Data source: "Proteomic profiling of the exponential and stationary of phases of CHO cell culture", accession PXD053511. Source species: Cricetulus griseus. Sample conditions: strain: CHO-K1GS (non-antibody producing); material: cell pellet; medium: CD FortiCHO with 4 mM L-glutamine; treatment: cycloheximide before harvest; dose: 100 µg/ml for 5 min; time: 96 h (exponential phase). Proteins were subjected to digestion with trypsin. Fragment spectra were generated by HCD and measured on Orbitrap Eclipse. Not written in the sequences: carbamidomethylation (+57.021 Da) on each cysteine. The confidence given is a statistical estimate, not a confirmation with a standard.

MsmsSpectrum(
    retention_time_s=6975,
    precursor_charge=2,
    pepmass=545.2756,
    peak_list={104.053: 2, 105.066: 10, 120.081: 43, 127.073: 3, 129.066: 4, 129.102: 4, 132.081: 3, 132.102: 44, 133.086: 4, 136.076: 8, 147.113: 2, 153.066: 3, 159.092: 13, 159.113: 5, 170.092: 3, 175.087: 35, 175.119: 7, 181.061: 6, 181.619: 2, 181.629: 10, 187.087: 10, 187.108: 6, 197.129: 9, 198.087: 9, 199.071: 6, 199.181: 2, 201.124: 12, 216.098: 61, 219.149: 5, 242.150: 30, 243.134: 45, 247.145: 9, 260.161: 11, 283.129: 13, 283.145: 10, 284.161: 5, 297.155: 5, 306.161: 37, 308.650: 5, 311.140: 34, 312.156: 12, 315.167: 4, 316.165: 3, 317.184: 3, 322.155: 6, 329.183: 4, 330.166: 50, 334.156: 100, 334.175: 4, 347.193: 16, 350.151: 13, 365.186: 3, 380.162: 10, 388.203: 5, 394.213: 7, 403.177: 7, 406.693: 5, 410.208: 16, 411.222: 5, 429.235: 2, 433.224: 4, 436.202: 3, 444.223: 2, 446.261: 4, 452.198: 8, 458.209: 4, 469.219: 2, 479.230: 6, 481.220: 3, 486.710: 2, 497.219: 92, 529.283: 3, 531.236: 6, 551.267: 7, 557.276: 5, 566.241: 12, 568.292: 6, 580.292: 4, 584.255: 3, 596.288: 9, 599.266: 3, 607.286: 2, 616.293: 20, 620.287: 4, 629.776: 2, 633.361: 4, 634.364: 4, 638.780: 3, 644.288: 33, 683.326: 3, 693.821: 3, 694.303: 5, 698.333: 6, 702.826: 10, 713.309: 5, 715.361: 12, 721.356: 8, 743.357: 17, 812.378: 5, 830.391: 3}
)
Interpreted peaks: 120.081: imm. F, 132.102: y1, 136.076: imm. Y, 159.092: imm. W, 159.113: internal VS-CO, 187.108: internal VS, 198.087: internal SQ-H2O, 216.098: internal SQ, 219.149: internal FV-CO, 242.150: y2-H2O, 243.134: y2-NH3, 247.145: internal FV, 260.161: y2, 283.145: internal YF-CO, 297.155: internal VSQ-H2O, 306.161: a2, 311.140: internal YF, 315.167: internal VSQ, 316.165: internal FVS-H2O, 322.155: internal WY-CO, 329.183: y3-H2O, 330.166: y3-NH3, 334.156: b2, 334.175: internal FVS, 347.193: y3, 350.151: internal WY, 410.208: internal YFV, 429.235: y4-NH3, 446.261: y4, 469.219: a3, 497.219: b3, 596.288: internal WYFV, 616.293: a4, 644.288: b4, 715.361: a5, 743.357: b5, 812.378: b6-H2O, 830.391: b6
ID: FWYFVSQL, firm
Mass error: +3.2 ppm; Bonds covered: 6 of 7; Residues the ladder does not order: F1-W2